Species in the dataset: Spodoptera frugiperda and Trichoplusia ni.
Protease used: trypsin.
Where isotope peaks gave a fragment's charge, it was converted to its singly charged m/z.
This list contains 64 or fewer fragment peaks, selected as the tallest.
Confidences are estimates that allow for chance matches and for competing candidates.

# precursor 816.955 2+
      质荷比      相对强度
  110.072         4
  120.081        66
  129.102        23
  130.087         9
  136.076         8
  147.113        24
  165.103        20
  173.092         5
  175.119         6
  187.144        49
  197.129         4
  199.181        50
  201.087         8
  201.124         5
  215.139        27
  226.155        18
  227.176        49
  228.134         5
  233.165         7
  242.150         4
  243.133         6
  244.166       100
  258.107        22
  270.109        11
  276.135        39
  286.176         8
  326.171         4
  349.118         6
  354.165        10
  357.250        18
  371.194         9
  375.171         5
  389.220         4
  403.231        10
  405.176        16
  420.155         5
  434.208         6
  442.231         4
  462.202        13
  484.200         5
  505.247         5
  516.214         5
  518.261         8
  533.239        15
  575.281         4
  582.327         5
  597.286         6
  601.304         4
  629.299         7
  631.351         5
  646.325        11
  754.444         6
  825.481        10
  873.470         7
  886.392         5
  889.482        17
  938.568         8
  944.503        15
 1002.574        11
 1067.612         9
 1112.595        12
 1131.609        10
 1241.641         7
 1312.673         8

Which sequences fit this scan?
LLFQELASM(+15.99)NIIPK
How sure: almost certain, 99%

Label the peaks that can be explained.
244.166: y2, 120.081: Imm-F, 199.181: a2, 227.176: b2, 276.135: int(FQ), 215.139: int(EL-28), 147.113: y1, 129.102: y1-18, 258.107: int(QE), 226.155: y2-18, 357.250: y3, 889.482: y8, 405.176: int(FQE), 462.202: int(SM(+15.99)NI), 1002.574: y9, 825.481: y8-64, 1131.609: y10, 371.194: int(QEL), 1067.612: y10-64, 130.087: y1-17, 938.568: y9-64, 518.261: int(LFQE), 349.118: int(SM(+15.99)N), 243.133: int(EL), 754.444: y7-64, 375.171: int(M(+15.99)NI), 420.155: int(ASM(+15.99)N), 228.134: int(NI), 631.351: b5, 389.220: int(LFQ), 442.231: int(QELA)

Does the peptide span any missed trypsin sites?
Missed sites: 0.

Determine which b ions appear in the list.
b2 and b5.